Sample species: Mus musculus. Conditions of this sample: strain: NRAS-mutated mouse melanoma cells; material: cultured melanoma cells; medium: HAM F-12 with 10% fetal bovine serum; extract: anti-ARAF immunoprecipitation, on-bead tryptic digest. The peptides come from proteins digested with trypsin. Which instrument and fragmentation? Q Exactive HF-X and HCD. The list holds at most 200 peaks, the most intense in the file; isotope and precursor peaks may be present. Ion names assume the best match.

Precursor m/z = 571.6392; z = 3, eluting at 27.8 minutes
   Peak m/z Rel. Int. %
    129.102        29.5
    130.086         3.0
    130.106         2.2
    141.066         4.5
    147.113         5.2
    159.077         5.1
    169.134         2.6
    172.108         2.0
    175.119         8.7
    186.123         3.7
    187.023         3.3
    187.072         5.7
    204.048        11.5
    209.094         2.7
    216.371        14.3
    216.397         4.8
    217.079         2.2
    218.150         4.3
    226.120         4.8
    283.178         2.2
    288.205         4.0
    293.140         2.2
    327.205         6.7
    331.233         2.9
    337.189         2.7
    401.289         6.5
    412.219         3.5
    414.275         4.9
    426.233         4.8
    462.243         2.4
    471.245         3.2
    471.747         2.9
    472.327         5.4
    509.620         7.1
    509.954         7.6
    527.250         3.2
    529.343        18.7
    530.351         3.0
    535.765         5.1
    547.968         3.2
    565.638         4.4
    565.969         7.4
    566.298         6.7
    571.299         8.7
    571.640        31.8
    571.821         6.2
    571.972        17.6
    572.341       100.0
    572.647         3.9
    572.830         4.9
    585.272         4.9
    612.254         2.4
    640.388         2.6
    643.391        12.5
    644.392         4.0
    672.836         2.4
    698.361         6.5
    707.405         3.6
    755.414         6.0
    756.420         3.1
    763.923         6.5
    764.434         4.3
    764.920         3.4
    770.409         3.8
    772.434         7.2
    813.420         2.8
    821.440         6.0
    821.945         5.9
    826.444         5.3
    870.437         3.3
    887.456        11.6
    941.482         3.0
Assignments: y1 175.119; y2 288.205; y3 401.289; y4 472.327; y5 529.343; y6 643.391; y7 772.434; y8 887.456; y13++ 763.923; y13+++ 509.620; y14++ 821.440; b2 187.072; b5 585.272; b5++ 293.140; b6 698.361; b7 826.444; b8 941.482; b8++ 471.245; b9++ 535.765; y7-NH3 755.414; y8-NH3 870.437; b8-H2O++ 462.243; b9-NH3++ 527.250; a2 159.077; parent-H2O+++ 565.638; parent-NH3+++ 565.969; parent+++ 571.640; b8++ 13C 471.747; y13+++ 13C 509.954; y5 13C 530.351; parent-NH3+++ 13C 566.298; parent+++ 13C 571.972; y6 13C 644.392; y7-NH3 13C 756.420; y14++ 13C 821.945
Sequences that fit:
1. ADNQRLKDENGALIR: 99%
PTMs: none
Calculated monoisotopic mass: 1711.8965 Da
Precursor mass error: -0.5 ppm
Share of listed intensity explained: 47%
Backbone bonds with an ion: 12 of 14
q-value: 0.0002
Protein: Protein phosphatase 1 regulatory subunit 12A (Ppp1r12a, Q9DBR7)
Residues: 1008-1022
Neutral mass: 1711.896 Da